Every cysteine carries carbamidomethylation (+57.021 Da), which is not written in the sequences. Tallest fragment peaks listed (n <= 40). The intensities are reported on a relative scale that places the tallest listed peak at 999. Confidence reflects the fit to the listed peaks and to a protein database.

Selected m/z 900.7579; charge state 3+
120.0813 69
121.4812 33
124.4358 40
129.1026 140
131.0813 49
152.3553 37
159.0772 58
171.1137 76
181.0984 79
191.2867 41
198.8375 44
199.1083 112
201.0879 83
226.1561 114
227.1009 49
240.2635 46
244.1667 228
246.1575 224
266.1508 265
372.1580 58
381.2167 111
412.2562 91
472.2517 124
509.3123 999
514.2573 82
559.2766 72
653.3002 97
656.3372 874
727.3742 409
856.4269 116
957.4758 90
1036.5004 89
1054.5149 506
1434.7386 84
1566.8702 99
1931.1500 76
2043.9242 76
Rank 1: SAASELAEASSEELAEAPTEAPSPEAR [probable]
Formula: C111H178N30O48
Calculated mass: 2699.2410 Da
Precursor mass error: +4.0 ppm
Bond coverage: 9 of 26
Assignments: a2+ at 131.0813; b2+ at 159.0772; PT-CO internal at 171.1137; PT-H2O internal at 181.0984; PT internal at 199.1083; AE internal at 201.0879; y2+ at 246.1575; y4+ at 472.2517; b6+ at 559.2766; y6+ at 656.3372; y7+ at 727.3742; y8+ at 856.4269; y9+ at 957.4758; y10-H2O+ at 1036.5004; y10+ at 1054.5149

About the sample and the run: The material is from Homo sapiens. Precursors were fragmented using HCD.